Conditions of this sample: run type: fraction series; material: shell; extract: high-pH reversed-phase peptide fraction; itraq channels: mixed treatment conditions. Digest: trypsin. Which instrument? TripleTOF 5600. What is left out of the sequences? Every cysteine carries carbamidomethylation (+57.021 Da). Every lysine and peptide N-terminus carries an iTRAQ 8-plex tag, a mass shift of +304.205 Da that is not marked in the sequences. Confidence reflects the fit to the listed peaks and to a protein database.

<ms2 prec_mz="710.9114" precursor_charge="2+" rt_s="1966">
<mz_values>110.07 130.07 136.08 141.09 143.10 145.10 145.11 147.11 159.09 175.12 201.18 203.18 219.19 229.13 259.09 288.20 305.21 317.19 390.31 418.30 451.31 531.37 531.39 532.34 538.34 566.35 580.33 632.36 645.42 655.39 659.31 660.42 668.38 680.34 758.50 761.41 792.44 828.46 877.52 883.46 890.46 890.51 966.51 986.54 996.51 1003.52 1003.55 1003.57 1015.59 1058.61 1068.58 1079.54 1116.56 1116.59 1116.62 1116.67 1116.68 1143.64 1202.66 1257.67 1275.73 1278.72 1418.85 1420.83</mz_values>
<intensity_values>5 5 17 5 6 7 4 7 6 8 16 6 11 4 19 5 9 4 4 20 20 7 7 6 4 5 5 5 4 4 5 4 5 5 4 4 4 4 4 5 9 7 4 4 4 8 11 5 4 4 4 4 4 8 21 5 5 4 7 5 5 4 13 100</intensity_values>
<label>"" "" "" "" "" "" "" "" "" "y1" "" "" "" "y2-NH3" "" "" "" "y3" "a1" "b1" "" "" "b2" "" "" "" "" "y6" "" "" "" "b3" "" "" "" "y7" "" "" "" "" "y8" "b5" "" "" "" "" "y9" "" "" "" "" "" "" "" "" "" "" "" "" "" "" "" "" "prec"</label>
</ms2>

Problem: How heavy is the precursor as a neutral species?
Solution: A neutral mass of 1419.808 Da follows from (m/z − 1.00728) × 2.

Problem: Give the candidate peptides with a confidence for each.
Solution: LLEETLTAAR
Posterior probability: 99%

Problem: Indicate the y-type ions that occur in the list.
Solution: y1, y3, y6, y7, y8 and y9.

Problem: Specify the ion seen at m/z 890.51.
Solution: Identity of m/z 890.51: b5 - the first 5 residues (LLEET), charge 1+.

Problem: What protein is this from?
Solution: Fe2OG dioxygenase domain-containing protein (Ahy_B05g074052, A0A444YXU3), residues 107 to 116 (not unique: other genes encoding it, 3).